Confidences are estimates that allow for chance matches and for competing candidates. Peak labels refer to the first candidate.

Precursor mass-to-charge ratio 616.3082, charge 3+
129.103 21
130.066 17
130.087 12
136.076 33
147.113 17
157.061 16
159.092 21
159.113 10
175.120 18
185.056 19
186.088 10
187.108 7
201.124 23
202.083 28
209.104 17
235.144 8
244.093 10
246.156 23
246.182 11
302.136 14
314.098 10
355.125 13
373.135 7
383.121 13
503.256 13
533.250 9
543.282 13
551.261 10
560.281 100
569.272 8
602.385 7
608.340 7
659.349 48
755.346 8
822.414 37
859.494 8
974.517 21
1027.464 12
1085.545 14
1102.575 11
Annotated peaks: 202.083 (b2) | 974.517 (y8) | 129.103 (y1-18) | 185.056 (b2-17) | 147.113 (y1) | 302.136 (internal-SVD) | 1085.545 (y9-17) | 543.282 (y9-17^2) | 355.125 (internal-DQE-18) | 130.087 (y1-17) | 1102.575 (y9) | 246.182 (y2) | 314.098 (b3-17) | 859.494 (y7) | 373.135 (internal-DQE) | 608.340 (y10^2) | 602.385 (y5)
Peptide matches:
1) SNESVDIQDQEEKVVK	confident
Mods: none; Molecular formula: C76H127N21O32; Calculated monoisotopic mass: 1845.8956 Da; Matched intensity: 33%; Backbone bonds with an ion: 8 of 15; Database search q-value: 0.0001; Source protein: Telomere-associated protein RIF1 (RIF1, Q5UIP0); Position in protein: 1576-1591; Neutral mass: 1845.903 Da

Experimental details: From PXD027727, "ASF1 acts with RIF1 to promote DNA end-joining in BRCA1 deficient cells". The specimen is from Homo sapiens. Proteolysis: trypsin. Data were collected with HCD fragmentation on Q Exactive HF.